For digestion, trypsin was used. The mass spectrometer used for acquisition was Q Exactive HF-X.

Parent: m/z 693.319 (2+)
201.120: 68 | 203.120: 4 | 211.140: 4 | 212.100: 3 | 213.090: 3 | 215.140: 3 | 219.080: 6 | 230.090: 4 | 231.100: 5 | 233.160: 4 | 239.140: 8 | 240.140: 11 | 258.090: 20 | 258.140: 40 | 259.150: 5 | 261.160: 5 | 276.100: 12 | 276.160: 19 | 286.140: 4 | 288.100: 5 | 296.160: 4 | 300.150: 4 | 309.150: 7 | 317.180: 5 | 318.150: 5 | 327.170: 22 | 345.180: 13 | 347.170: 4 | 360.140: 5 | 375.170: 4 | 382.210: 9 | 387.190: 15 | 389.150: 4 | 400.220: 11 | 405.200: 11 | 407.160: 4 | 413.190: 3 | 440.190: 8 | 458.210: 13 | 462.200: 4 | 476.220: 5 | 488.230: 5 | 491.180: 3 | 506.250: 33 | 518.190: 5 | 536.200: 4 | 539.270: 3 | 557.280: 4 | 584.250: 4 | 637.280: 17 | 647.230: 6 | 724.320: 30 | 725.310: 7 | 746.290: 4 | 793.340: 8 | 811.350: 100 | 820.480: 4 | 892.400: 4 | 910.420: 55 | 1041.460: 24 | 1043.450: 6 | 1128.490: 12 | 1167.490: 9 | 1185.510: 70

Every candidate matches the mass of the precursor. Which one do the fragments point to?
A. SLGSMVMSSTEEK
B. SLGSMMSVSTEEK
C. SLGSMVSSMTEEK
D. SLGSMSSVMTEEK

Answer: C, SLGSMVSSMTEEK. Compare the matched b and y ions: 12 for A, 11 for B, 14 for C and 12 for D.

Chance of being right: 99%
Labelled peaks:
- 201.12: b(2)
- 219.08: int SM
- 231.10: int TE
- 258.09: int GSM-H2O
- 258.14: b(3)
- 276.10: int GSM
- 276.16: y(2)
- 317.18: a(4)
- 318.15: int SMV
- 327.17: b(4)-H2O
- 345.18: b(4)
- 360.14: int TEE
- 375.17: int GSMV
- 387.19: y(3)-H2O
- 405.20: y(3)
- 407.16: int SSMT
- 458.21: b(5)-H2O
- 476.22: b(5)
- 488.23: y(4)-H2O
- 491.18: int MTEE
- 506.25: y(4)
- 557.28: b(6)-H2O
- 584.25: y(11)-H2O^2+
- 637.28: y(5)
- 724.32: y(6)
- 793.34: y(7)-H2O
- 811.35: y(7)
- 892.40: y(8)-H2O
- 910.42: y(8)
- 1041.46: y(9)
- 1128.49: y(10)
- 1167.49: y(11)-H2O
- 1185.51: y(11)